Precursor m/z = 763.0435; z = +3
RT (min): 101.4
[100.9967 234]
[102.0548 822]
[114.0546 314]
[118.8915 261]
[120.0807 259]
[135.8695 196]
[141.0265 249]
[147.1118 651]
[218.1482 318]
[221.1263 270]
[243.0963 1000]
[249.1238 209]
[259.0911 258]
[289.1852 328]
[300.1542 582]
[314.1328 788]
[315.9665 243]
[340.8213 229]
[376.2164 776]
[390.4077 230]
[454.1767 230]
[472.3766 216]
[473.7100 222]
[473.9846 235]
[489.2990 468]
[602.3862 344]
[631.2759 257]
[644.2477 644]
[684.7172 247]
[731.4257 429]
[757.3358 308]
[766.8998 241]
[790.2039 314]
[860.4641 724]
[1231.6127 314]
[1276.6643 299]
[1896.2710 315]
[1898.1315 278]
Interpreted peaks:
* 147.1118 = y1
* 218.1482 = y2
* 289.1852 = y3
* 376.2164 = y4
* 489.2990 = y5
* 602.3862 = y6
* 731.4257 = y7
* 860.4641 = y8
* 114.0546 = b1
* 243.0963 = b2
* 314.1328 = b3
* 644.2477 = b6
* 757.3358 = b7
* 259.0911 = internal-EE
* 300.1542 = internal-IAD
* 102.0548 = immonium E
Best match: [+42.0106]-AEASNEIADLEELEELLSAAK (secure)
Mods: acetylation on the N-terminus
Elemental formula: C97H159N23O40
Monoisotopic mass: 2286.1115 Da
Precursor error: -1.2 ppm
Matched intensity: 61%
Bond coverage: 13 of 20
Stretches of unproven order: S4-E6, A8-L13

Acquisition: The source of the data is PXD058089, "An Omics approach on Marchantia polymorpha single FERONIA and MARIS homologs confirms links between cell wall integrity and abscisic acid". The sample under study is from Marchantia polymorpha. The enzyme used for digestion was trypsin. Precursors were fragmented using HCD; instrument: Q Exactive Plus.